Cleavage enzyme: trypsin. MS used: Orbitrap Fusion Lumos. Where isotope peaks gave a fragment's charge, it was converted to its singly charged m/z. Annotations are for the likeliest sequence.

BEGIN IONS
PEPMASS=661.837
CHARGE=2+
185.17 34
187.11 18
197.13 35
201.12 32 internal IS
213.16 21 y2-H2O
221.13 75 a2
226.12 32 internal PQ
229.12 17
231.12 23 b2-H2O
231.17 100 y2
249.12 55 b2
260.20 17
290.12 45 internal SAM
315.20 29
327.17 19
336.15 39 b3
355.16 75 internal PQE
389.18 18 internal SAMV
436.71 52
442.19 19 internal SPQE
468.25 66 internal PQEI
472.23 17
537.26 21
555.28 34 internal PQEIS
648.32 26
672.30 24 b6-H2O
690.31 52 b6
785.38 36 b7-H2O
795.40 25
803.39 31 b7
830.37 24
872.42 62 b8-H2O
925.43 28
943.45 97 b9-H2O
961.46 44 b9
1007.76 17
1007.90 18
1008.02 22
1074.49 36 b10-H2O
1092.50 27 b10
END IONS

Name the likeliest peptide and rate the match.
#1 TFSPQEISAMVL | very strong, 99%

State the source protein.
Ribosome-associated molecular chaperone SSB2 (SSB2, P40150), residues 115 to 126 (not unique: other genes encoding it, 1).